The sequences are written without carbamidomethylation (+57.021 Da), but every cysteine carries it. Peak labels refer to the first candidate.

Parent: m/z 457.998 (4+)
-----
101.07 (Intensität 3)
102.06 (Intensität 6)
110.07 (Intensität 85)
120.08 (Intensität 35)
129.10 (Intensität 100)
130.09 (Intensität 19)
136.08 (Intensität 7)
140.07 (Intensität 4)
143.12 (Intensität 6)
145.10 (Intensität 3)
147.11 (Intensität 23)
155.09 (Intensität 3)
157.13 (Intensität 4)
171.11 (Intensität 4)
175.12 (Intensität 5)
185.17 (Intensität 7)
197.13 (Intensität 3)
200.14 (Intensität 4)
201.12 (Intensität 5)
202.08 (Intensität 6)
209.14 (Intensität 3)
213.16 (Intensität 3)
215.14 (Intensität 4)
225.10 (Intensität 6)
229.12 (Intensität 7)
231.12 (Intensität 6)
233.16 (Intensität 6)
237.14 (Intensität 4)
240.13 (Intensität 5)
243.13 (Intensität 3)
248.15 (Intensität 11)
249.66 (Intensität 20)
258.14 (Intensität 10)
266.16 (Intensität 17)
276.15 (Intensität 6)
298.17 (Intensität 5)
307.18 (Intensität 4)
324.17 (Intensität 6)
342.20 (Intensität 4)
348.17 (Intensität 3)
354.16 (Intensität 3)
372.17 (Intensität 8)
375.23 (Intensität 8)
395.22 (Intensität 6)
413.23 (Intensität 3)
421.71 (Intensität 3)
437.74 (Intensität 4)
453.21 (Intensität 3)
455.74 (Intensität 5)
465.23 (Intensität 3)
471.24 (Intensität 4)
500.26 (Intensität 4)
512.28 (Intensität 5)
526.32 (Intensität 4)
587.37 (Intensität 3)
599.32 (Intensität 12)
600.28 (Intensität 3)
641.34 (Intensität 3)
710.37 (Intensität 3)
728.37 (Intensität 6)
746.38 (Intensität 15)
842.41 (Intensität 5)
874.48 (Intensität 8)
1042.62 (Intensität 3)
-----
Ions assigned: y1 +K (147.11), y2 +E (276.15), y3 +V (375.23), y4 +H (512.28), y5 +S (599.32), y6 +F (746.38), y7 +K (874.48), y7^2 (437.74), b2 +HK (266.16), b3 +F (413.23), b4 +L (526.32), b5 +D (641.34), b6 +S (728.37), b7 +N (842.41), b7^2 (421.71), y1-H2O (129.10), y1-NH3 (130.09), y2-H2O (258.14), b2-H2O (248.15), b3-H2O (395.22), b6-H2O (710.37), internal LD-CO (201.12), internal SN (202.08), internal HV-CO (209.14), internal SH (225.10), internal LD (229.12), internal HV (237.14), internal SHV (324.17), internal FSH-H2O (354.16), internal FSH (372.17), internal SHVE (453.21), internal FSHV (471.24), internal KFSH (500.26), Imm-E (102.06), Imm-H (110.07), Imm-F (120.08)
Possible peptides:
- HKFLDSNIKFSHVEK, near certain, 99%
Calculated mass: 1827.9632 Da
Precursor neutral mass: 1827.963 Da

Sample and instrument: Biological source: Homo sapiens. Conditions of this sample: material: PBMC culture supernatant; treatment: inflammatory stimulation plus dexamethasone; method: Q Exactive LC-MS/MS. Digestion: trypsin. The data were collected using HCD fragmentation.